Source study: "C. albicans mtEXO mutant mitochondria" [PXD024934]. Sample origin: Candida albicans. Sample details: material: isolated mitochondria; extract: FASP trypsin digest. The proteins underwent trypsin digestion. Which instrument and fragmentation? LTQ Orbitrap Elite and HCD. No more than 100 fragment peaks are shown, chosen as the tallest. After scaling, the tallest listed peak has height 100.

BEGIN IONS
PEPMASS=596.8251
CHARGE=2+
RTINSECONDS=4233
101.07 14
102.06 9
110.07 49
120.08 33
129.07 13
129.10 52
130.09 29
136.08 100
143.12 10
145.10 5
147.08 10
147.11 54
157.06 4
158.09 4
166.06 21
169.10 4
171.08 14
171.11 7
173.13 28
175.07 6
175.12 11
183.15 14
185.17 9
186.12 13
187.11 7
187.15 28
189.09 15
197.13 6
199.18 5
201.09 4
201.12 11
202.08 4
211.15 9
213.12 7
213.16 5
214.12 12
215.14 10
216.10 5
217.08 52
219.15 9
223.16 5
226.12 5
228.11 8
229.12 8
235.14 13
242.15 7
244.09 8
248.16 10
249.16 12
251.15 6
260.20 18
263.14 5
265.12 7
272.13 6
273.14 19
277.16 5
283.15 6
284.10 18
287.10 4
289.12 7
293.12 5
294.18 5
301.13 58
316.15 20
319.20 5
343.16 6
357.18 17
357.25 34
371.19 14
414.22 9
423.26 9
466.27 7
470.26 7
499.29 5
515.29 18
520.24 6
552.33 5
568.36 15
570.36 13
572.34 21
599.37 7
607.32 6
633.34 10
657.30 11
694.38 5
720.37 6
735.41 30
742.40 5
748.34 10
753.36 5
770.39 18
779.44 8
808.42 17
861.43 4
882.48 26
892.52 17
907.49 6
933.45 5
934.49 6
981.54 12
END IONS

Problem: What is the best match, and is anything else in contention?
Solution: {"YHLDQLYIK": "confident, 99%"}

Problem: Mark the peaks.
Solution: y1 147.11, y2 260.20, y3 423.26, y6 779.44, y7 892.52, y8^2 515.29, b2 301.13, b3 414.22, b5 657.30, b6 770.39, b7 933.45, y1-H2O 129.10, y1-NH3 130.09, b6-NH3 753.36, a2 273.14, a6 742.40, int LDQ 357.18, int LDQL 470.26, int DQLY 520.24, immonium Q 101.07, immonium H 110.07, immonium Y 136.08

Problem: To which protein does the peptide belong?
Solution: Uncharacterized protein (CAALFM_C306540CA, A0A1D8PKK7), residues 217 to 225.